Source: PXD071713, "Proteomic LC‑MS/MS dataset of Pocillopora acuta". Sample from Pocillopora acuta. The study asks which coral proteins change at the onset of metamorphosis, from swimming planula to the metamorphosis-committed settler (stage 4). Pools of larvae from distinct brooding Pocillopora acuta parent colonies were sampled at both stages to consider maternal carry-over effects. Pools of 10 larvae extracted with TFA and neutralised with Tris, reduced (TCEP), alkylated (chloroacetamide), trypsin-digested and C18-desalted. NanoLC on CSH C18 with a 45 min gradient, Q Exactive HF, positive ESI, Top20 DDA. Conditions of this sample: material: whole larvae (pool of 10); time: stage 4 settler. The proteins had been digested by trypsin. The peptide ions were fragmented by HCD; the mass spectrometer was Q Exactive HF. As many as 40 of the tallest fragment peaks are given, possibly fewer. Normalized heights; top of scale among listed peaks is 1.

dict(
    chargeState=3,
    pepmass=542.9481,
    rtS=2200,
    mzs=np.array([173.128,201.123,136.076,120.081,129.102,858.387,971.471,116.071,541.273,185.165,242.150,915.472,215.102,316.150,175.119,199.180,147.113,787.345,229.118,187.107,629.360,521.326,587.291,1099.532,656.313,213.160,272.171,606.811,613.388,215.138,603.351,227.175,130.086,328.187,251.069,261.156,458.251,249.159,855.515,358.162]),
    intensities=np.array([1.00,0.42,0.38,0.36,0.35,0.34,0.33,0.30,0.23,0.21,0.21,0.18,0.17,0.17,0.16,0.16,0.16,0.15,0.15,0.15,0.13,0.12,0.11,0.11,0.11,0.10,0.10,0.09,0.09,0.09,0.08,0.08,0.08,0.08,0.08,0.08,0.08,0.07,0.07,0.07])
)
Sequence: SIDVLQLAMDHTQR (confident)
Formula: C68H115N21O23S; Bond coverage: 9 of 13; Neutral mass: 1625.822 Da; Order not fixed by the main ion series: S1-I2, D10-Q13
Ions assigned: 173.128 is a2, 175.119 is y1, 185.165 is int VL-CO, 187.107 is int DV-CO, 201.123 is b2, 213.160 is int VL, 215.102 is int DV, 229.118 is int ID, 242.150 is int LQ, 316.150 is b3, 328.187 is int IDV, 606.811 is y10^2+, 656.313 is y5, 787.345 is y6, 858.387 is y7, 971.471 is y8, 1099.532 is y9